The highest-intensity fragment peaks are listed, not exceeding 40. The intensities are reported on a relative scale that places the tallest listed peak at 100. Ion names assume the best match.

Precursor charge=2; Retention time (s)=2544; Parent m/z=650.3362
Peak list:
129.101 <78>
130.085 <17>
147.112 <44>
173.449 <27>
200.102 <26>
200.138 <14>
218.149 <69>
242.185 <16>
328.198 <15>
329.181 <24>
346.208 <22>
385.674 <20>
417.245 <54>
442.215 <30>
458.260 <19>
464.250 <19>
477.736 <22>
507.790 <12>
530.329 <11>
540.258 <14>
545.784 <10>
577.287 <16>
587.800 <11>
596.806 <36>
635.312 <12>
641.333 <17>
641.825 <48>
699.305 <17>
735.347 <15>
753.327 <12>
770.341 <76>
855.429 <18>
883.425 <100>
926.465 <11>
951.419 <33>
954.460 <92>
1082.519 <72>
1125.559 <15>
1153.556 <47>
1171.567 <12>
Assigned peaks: y1-H2O+ at 129.101; y1-NH3+ at 130.085; y1+ at 147.112; internal-QA at 200.102; y2-H2O+ at 200.138; y2+ at 218.149; y3-H2O+ at 328.198; y3-NH3+ at 329.181; y3+ at 346.208; b6++ at 385.674; y4+ at 417.245; b7++ at 442.215; b8++ at 477.736; y9++ at 507.790; y5+ at 530.329; b10++ at 577.287; parent-H2O++ at 641.333; parent-NH3++ at 641.825; b5+ at 699.305; b6+ at 770.341; a7+ at 855.429; b7+ at 883.425; a8+ at 926.465; b8+ at 954.460; b9+ at 1082.519; a10+ at 1125.559; b10+ at 1153.556
Candidate peptides:
#1 [Formyl]-QEREQAIAQAK (0.80)
Observed mass: 1298.658 Da

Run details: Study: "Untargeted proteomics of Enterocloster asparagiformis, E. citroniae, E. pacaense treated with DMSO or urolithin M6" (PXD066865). Sample conditions: material: cell lysate; treatment: vehicle (DMSO); time: 4 h. The digestion used trypsin. Mass spectrometer: Orbitrap Fusion.